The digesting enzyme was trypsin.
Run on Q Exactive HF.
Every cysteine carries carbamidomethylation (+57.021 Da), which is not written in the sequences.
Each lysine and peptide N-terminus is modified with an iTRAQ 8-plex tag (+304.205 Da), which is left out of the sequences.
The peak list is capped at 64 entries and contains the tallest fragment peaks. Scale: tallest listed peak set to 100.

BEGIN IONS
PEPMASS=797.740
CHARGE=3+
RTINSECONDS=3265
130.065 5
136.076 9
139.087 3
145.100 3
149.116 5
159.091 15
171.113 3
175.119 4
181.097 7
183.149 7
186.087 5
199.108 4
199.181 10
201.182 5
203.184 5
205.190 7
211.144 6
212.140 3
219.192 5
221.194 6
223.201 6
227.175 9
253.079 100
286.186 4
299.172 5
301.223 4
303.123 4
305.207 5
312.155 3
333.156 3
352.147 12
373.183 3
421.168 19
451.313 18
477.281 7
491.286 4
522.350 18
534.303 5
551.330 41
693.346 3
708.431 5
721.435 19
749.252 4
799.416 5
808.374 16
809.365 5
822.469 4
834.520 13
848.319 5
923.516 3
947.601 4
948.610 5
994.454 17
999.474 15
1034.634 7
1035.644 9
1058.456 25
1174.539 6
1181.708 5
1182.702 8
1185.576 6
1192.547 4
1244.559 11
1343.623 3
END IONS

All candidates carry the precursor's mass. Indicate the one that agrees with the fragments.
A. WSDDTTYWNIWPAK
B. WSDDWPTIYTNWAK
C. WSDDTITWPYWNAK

Choose B, WSDDWPTIYTNWAK. Number of matched b and y ions: 5 for A, 10 for B and 6 for C.

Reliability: almost certain
Matched peaks: 136.076 imm Y, 159.091 imm W, 305.207 intact tag, 451.313 y1, 491.286 b1, 522.350 y2, 693.346 b3, 708.431 y3, 808.374 b4, 822.469 y4, 923.516 y5, 994.454 b5, 1174.539 b7-18, 1192.547 b7